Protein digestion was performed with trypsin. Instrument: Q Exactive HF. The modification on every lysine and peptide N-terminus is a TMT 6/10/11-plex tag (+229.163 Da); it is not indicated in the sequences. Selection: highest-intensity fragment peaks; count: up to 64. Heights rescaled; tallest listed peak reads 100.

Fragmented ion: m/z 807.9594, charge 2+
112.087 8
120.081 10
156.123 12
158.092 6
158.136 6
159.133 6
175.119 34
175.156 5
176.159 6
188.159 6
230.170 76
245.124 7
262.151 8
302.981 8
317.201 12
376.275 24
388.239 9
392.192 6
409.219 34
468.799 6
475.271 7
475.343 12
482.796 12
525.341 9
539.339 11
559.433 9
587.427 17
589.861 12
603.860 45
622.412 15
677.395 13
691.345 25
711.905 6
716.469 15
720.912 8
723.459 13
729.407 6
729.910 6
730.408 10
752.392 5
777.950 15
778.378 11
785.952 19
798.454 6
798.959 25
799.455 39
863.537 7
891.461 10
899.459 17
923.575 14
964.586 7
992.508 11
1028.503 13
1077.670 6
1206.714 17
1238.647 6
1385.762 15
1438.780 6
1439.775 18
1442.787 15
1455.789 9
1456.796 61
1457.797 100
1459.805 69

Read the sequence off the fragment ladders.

The neutral mass of the precursor (m/z 807.9594, 2+) is 1613.904 Da.

For the y series, read from the C-terminus and start from water plus a proton (19.018):
y1 175.119: +156.101 = R
y2 262.151: +87.032 = S
y3 409.219: +147.068 = F
y? 752.392: +343.173 = an unassigned stretch
y? 899.459: +147.067 = F
y? 1028.503: +129.044 = E
From the last y ion up to MH+: 586.41 = K(+229.16) with the terminal +229.16

b series, N-terminal end first, starting from the mass of a proton (1.007):
b1 587.427: +586.420 = K(+229.16) with the terminal +229.16
b2 716.469: +129.042 = E
b3 863.537: +147.068 = F
b4 964.586: +101.049 = T
b5 1077.670: +113.084 = L/I
b6 1206.714: +129.044 = E
From the last b ion up to MH+ less water: 390.19 = an unassigned stretch

Answer: the peptide is KEFTLEFSR, with calculated mass 1613.918 Da. The steps do not tell L from I, so the letters chosen there are not shown by the ladders.

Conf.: very high
What each peak is: immonium R-NH3 = 112.087, immonium F = 120.081, y1-NH3 = 158.092, y1 = 175.119, intact tag = 230.170, y2-NH3 = 245.124, y2 = 262.151, y3-NH3 = 392.192, y3 = 409.219, b4²⁺ = 482.796, b5²⁺ = 539.339, a1 = 559.433, b1 = 587.427, b6²⁺ = 603.860, b7²⁺ = 677.395, b8-H2O²⁺ = 711.905, b2 = 716.469, b8²⁺ = 720.912, y6 = 752.392, precursor-H2O²⁺ = 798.959, precursor-NH3²⁺ = 799.455, b3 = 863.537, y7 = 899.459, b4 = 964.586, y8 = 1028.503, b5 = 1077.670, b6 = 1206.714
Likely co-fragmented peptide: SASTDSLTFVK/2 at m/z 807.45, with y1 = 376.275, b2 = 388.239, b3 = 475.271, y2 = 475.343, y3 = 622.412, b5 = 691.345, y4 = 723.459, b6 = 778.378, b7 = 891.461, y6 = 923.575, b8 = 992.508, b10 = 1238.647